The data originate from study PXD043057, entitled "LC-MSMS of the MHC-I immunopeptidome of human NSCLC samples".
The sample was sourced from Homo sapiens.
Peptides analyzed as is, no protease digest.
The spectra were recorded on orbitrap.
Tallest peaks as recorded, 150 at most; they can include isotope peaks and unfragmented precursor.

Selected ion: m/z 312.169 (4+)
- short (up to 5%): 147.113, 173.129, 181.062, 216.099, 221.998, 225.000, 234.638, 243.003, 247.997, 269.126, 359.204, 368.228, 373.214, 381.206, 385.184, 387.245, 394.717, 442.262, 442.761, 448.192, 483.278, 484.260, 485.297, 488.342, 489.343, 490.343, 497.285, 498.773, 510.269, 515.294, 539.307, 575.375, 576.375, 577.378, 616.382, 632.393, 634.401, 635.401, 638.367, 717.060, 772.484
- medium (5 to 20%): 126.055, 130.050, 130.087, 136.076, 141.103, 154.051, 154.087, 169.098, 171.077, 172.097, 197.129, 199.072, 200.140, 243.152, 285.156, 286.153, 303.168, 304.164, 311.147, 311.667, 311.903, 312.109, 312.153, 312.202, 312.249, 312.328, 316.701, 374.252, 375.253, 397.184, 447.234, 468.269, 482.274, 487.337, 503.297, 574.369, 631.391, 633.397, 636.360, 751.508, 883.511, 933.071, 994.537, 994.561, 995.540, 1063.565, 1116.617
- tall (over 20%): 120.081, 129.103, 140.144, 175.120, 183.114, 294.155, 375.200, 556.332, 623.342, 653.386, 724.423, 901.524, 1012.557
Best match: ESQERIKAER
Confidence: about even
Runners-up: DTQERIKAER (about even)
The evidence is split between these peptides.
Measured neutral mass: 1244.647 Da
Ions assigned for the leading candidate: 175.120 [y1], 304.164 [y2], 375.200 [y3], 503.297 [y4], 616.382 [y5], 772.484 [y6], 901.524 [y7], 515.294 [y8^2], 1116.617 [y9], 286.153 [y2-18], 883.511 [y7-18], 442.262 [y7-18^2], 1012.557 [y8-17], 199.072 [b2-18]